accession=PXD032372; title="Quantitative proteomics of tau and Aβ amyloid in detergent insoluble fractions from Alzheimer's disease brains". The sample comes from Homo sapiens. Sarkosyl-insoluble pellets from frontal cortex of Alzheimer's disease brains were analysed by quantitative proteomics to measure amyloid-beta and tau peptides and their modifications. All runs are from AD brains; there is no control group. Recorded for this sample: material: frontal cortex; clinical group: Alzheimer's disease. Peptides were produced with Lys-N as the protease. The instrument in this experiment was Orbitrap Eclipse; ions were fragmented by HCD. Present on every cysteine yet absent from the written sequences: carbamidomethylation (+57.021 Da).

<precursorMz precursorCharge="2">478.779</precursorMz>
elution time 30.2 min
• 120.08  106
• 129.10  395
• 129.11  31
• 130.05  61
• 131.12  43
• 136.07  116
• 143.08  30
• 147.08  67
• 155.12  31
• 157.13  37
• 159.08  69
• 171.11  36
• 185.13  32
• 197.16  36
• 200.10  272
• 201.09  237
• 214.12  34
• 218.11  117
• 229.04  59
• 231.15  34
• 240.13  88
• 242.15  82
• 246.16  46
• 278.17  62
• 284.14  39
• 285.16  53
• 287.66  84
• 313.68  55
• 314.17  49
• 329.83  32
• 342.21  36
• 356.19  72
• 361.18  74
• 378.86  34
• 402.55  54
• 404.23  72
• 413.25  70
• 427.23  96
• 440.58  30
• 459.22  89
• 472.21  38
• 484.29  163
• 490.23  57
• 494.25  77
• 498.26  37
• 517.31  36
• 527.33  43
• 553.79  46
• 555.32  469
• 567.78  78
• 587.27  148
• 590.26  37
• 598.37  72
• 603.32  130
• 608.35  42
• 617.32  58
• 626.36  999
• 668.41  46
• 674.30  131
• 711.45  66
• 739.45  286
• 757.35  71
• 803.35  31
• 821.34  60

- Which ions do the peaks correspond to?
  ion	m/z
y2	218.11
b4	342.21
b5	413.25
b6	484.29
b7	555.32
b7(2+)	278.17
b8	626.36
b8(2+)	313.68
b9	739.45
y2-H2O	200.10
y2-NH3	201.09
y3-NH3	314.17
b8-H2O	608.35
a7	527.33
a8	598.37
a9	711.45
int AA	143.08
int AL-CO	157.13
int AL	185.13
int AAA	214.12
int LQ	242.15
int AAAA	285.16

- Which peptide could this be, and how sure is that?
  KAAAAAAALQA
Match confidence: secure
Likely also present: KQFLSETEKM(ox)SPEDRA (4+, m/z 478.73): y2 246.16, y3 361.18, b3 404.23, y4 490.23, b4 517.31, y5 587.27, y7 821.34